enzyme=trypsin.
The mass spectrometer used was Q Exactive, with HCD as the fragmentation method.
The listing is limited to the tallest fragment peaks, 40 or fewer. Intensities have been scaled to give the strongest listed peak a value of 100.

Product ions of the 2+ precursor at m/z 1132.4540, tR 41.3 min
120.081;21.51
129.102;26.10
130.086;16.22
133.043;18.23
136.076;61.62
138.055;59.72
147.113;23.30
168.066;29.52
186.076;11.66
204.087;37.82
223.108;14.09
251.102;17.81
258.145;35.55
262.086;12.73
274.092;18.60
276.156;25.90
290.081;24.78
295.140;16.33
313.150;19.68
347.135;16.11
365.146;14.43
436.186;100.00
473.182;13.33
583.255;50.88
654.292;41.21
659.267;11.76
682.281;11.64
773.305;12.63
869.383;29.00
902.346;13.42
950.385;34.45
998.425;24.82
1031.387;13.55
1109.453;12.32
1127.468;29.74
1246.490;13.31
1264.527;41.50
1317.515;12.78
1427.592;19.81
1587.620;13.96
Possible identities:
#1 YSNPTNC[Carbamidomethyl]YHEESQAFC[Carbamidomethyl]EK [0.99]
Modified residues: carbamidomethylation on C7 and carbamidomethylation on C16; Elemental formula: C95H134N26O35S2; Monoisotopic mass: 2262.8946 Da; Mass error: -0.5 ppm; Explained intensity: 77%; Precursor neutral mass: 2262.893 Da
Peak identities:
y3: 436.186
Y immonium: 136.076
y4: 583.255
y10: 1264.527
y5: 654.292
y2-18: 258.145
y15^2: 950.385
y9: 1127.468
y7: 869.383
y1-18: 129.102
y2: 276.156
y8: 998.425
internal C[Carbamidomethyl]E: 290.081
y1: 147.113
F immonium: 120.081
y11: 1427.592
internal NPT: 313.150
C(cam) immonium: 133.043
b2: 251.102
internal NPT-18: 295.140
y1-17: 130.086
b3-18: 347.135
b3: 365.146
a2: 223.108
y12: 1587.620
internal PTNC[Carbamidomethyl]: 473.182
internal C[Carbamidomethyl]E-28: 262.086
internal PTNC[Carbamidomethyl]YH: 773.305
y9-18: 1109.453